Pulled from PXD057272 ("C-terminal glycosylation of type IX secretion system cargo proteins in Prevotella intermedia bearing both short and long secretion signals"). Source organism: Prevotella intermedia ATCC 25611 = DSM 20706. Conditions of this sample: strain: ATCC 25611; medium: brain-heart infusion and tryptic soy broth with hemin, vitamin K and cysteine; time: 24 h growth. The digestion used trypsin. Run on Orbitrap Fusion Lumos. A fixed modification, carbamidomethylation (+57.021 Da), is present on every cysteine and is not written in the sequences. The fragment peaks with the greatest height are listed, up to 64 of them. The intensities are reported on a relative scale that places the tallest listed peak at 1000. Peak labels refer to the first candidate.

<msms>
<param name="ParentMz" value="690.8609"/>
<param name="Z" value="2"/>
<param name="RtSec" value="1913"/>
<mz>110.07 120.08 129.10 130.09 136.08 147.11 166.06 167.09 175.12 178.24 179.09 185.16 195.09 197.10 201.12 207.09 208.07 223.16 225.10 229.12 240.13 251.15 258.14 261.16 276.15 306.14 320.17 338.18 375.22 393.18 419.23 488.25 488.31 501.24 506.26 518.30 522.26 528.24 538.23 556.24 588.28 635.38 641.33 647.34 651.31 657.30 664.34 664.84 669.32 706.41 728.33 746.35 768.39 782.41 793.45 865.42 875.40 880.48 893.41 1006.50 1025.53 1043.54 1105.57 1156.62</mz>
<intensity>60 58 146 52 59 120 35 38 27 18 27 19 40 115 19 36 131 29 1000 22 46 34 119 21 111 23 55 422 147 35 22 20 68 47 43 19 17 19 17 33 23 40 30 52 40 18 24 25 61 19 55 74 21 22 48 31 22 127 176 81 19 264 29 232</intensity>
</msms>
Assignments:
225.10 b2
338.18 b3
1043.54 y9
1156.62 y10
893.41 b8
375.22 y3
129.10 y1-H2O
880.48 y8
147.11 y1
258.14 y2-H2O
197.10 a2
276.15 y2
1006.50 b9
746.35 b7
488.31 y4
110.07 Imm-H
136.08 Imm-Y
120.08 Imm-F
728.33 b7-H2O
320.17 b3-H2O
647.34 y11^2
130.09 y1-NH3
793.45 y7
501.24 b4
635.38 y5
207.09 b2-H2O
393.18 internal-SSAF
251.15 internal-HL
865.42 a8
223.16 internal-HL-CO
1105.57 b10
588.28 b5
306.14 internal-SAF
419.23 internal-SAFI
229.12 internal-VE
875.40 b8-H2O
261.16 internal-FI
1025.53 y9-H2O
706.41 y6
201.12 internal-VE-CO
657.30 b6-H2O
Possible peptides:
  SHLYSSAFIVEK, 99%
Modifications: none | Theoretical neutral mass: 1379.7085 Da | Cleavages seen: 11 of 11 | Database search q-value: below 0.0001 | Precursor neutral mass: 1379.707 Da